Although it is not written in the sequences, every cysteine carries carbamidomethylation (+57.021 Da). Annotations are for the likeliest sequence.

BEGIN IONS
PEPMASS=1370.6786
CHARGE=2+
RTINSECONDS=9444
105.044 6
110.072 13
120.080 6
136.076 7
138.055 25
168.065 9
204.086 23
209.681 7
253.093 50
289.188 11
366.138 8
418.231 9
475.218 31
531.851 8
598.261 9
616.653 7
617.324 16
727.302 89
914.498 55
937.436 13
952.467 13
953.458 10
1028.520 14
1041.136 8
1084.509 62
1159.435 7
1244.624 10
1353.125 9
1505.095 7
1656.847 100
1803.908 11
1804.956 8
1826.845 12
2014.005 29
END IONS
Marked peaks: 289.188 y3 +AAK; 418.231 y4 +E; 617.324 y6 +AQ; 914.498 y9 +PSL; 1028.520 y10 +N; 1656.847 y16; 1803.908 y17 +F; 1244.624 y23++; 253.093 b2 +HD; 598.261 b5 +PTF; 727.302 b6 +E; 937.436 b8 +PL; 1084.509 b9 +F; 1826.845 b16; 953.458 b17-H2O++; 475.218 internal PTFE; 110.072 immonium H; 120.080 immonium F
Potential peptides:
  HDPTFEPLFPSETTLNPSLAQEAAK - 90%
Elemental formula: C123H186N30O41 | Error: +1.3 ppm | Intensity explained: 74% | Source protein: Sushi domain-containing protein 2 (SUSD2, Q9UGT4) | Location: 657-681 | Taxon: Homo sapiens | Measured neutral mass: 2739.343 Da

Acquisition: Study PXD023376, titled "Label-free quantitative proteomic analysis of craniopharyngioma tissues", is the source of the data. The analysed material came from Homo sapiens. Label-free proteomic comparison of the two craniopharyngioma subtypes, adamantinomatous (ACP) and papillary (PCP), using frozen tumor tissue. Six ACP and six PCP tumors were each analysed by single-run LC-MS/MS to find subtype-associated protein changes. Sample conditions: material: tumor tissue; clinical group: papillary craniopharyngioma. The protein sample was treated with trypsin for digestion. Instrument: Q Exactive Plus (fragmentation by HCD).